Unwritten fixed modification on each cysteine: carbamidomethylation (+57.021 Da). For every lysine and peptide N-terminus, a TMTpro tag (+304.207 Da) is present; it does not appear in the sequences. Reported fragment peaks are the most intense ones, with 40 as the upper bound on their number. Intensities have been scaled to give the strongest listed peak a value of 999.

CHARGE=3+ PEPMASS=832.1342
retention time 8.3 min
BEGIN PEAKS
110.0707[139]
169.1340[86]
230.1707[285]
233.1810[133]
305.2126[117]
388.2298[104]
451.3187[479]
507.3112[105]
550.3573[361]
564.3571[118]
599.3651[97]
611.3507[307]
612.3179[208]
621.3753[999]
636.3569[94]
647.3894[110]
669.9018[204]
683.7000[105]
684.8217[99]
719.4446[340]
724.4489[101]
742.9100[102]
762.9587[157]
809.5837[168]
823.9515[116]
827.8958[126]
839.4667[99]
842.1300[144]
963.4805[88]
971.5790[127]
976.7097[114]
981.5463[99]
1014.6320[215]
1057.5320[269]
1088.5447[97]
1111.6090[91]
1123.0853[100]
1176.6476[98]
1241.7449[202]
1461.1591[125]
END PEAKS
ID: KYNINPVSMDICK
How sure: 99%
Mods: only the fixed ones | Elemental formula: C92[13C]21H187N21[15N]6O30S2 | Explained intensity: 51% | Taxon: Homo sapiens | Measured neutral mass: 2493.381 Da | Residues whose order the peaks leave open: K1-N3
Assigned peaks: 305.2126 -> tag ion | 451.3187 -> y1 | 564.3571 -> b4++ | 611.3507 -> y2 | 621.3753 -> b5++ | 669.9018 -> b6++ | 719.4446 -> b7++ | 724.4489 -> y3 | 762.9587 -> b8++ | 839.4667 -> y4 | 1014.6320 -> b3 | 1057.5320 -> y6 | 1241.7449 -> b5

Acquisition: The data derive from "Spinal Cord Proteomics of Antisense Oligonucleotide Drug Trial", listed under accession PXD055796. The sample was taken from Homo sapiens. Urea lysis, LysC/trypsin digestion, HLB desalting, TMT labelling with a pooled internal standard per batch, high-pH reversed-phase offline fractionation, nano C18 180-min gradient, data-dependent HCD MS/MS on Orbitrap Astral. Protein digestion was performed with trypsin. Acquisition details: instrument Orbitrap Astral, fragmentation HCD.